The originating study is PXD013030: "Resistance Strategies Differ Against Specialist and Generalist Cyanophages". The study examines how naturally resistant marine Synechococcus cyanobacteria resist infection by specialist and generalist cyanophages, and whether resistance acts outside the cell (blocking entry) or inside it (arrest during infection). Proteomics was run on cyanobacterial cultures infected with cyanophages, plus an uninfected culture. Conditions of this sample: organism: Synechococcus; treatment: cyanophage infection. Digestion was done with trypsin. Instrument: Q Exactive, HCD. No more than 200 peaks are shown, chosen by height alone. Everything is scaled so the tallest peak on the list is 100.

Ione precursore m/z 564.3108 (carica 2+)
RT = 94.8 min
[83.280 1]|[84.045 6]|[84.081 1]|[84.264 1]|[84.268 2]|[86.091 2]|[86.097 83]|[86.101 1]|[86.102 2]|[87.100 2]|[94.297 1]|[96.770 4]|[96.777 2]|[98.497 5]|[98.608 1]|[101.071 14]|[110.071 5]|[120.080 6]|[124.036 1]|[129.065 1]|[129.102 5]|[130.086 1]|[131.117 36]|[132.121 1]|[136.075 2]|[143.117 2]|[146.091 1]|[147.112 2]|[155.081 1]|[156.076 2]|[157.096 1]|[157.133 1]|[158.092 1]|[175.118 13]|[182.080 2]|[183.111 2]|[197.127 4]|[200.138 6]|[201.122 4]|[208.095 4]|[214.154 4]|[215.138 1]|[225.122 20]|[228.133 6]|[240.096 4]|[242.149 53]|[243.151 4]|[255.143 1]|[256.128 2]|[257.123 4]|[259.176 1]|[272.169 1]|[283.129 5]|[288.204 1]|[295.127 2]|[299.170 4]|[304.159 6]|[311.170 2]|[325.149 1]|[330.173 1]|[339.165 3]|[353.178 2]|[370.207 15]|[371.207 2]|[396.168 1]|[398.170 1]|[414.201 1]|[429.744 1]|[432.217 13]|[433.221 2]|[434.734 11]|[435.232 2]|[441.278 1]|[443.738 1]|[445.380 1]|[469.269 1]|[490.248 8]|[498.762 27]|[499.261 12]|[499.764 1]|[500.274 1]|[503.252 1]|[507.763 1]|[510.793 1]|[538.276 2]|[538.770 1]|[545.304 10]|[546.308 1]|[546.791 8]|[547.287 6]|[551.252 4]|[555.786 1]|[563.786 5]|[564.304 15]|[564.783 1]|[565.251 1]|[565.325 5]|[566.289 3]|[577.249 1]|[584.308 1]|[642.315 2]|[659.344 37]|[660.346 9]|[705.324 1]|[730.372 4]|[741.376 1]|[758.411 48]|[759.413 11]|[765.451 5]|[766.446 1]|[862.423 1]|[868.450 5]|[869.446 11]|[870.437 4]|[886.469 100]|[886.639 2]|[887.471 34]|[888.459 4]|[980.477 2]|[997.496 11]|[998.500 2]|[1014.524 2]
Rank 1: LQQVNLQER (99%)
PTMs: none; Mass error: -2.1 ppm; Explained intensity: 74%; Backbone bonds with an ion: 8 of 8; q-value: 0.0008; Precursor neutral mass: 1126.607 Da; Residues the ladder does not order: none
Labelled peaks: y1+ +R 175.118, y2+ +E 304.159, y3+ +Q 432.217, y4+ +L 545.304, y5+ +N 659.344, y5++ 330.173, y6+ +V 758.411, y7+ +Q 886.469, y7++ 443.738, y8+ +Q 1014.524, y8++ 507.763, b2+ +LQ 242.149, b3+ +Q 370.207, b4+ +V 469.269, y1-NH3+ 158.092, y5-NH3+ 642.315, y7-H2O+ 868.450, y7-NH3+ 869.446, y7-H2O++ 434.734, y8-NH3+ 997.496, y8-H2O++ 498.762, b2-NH3+ 225.122, b3-NH3+ 353.178, b5-NH3+ 566.289, a2+ 214.154, a4+ 441.278, p++ 564.304, internal QV-CO 200.138, internal QV 228.133, internal QQ 257.123, imm E-H2O 84.045, imm L/I 86.097, imm Q 101.071, imm L/I isotope 87.100, b2+ isotope 243.151, b3+ isotope 371.207, y3+ isotope 433.221, y7-H2O++ isotope 435.232, y8-H2O++ isotope 499.261, y8-H2O++ 2nd isotope 499.764, y4+ isotope 546.308, y5+ isotope 660.346, y6+ isotope 759.413, y7+ isotope 887.471, y8-NH3+ isotope 998.500